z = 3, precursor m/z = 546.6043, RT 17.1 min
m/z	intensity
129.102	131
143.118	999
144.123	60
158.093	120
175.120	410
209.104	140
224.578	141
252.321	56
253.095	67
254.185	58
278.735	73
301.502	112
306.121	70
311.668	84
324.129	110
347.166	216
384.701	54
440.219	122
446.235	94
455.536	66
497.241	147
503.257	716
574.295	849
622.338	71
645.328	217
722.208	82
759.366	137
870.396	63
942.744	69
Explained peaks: a1 = 143.12, a1 isotope = 144.12, y1-NH3 = 158.09, y1 = 175.12, internal AH = 209.10, internal HD = 253.10, b5++ = 311.67, internal AHD = 324.13, y3 = 347.17, b7++ = 440.22, y4 = 446.24, b8++ = 497.24, y5 = 503.26, y6 = 574.30, b5 = 622.34, y7 = 645.33, y8 = 759.37, y9-NH3 = 870.40
Potential peptides: {"(cam)-LKAHDEQNAAGVGDR": "60%", "LK(cam)AHDEQNAAGVGDR": "5%", "LKAH(cam)DEQNAAGVGDR": "5%"}
Observed mass: 1636.791 Da

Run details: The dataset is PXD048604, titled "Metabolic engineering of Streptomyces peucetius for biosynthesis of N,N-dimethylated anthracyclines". Sample species: Streptomyces peucetius subsp. caesius. For digestion, trypsin was used. Spectra from Q Exactive HF, fragmentation method HCD.